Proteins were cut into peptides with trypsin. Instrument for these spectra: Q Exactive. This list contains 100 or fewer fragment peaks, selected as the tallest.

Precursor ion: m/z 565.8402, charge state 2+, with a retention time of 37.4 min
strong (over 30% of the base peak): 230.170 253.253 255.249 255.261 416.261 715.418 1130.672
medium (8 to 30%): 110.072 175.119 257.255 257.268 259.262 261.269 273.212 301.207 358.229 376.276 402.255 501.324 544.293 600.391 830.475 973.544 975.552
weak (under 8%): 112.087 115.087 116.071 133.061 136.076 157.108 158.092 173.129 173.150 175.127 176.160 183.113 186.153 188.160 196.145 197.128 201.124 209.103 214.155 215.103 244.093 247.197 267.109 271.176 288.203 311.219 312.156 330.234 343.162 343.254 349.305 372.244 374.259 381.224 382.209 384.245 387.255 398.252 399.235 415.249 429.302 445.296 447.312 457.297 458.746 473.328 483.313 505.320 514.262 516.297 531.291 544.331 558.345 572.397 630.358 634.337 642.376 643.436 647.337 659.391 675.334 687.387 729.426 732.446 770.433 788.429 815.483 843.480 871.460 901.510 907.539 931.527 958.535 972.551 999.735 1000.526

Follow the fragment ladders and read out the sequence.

Precursor m/z 565.8402, charge 2+, neutral mass 1129.666 Da.

y series read C-terminus first; origin at water plus a proton (19.018):
y1 175.119: +156.101 = R
y2 288.203: +113.084 = L/I
y3 416.261: +128.058 = Q
y4 531.291: +115.030 = D
y5 630.358: +99.067 = V
y6 729.426: +99.068 = V
y7 830.475: +101.049 = T
The whole peptide (MH+) lies 300.20 above the last y ion, matching A with the terminal +229.16

b ions, from the N-terminus, starting at a proton (1.007):
b1 301.207: +300.200 = A with the terminal +229.16
b2 402.255: +101.048 = T
b3 501.324: +99.069 = V
b4 600.391: +99.067 = V
b5 715.418: +115.027 = D
b6 843.480: +128.062 = Q
Gap between the last b ion and the whole peptide (MH+, less water): 269.18 = a gap that could be L/I + R

The peptide in the match is (+229.16)-ATVVDQIR, at 1129.666 Da by calculation. The steps do not tell L from I, so the letters chosen there are not shown by the ladders.

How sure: 0.99
Explained peaks: 112.087: Imm-R-NH3; 157.108: y_1-H2O+; 158.092: y_1-NH3+; 175.119: y_1+; 230.170: intact tag; 271.176: y_2-NH3+; 273.212: a_1+; 288.203: y_2+; 301.207: b_1+; 343.162: internal VDQ; 374.259: a_2+; 384.245: b_2-H2O+; 398.252: y_3-H2O+; 399.235: y_3-NH3+; 402.255: b_2+; 416.261: y_3+; 473.328: a_3+; 483.313: b_3-H2O+; 501.324: b_3+; 514.262: y_4-NH3+; 531.291: y_4+; 572.397: a_4+; 600.391: b_4+; 630.358: y_5+; 715.418: b_5+; 729.426: y_6+; 815.483: a_6+; 830.475: y_7+; 843.480: b_6+; 1130.672: precursor+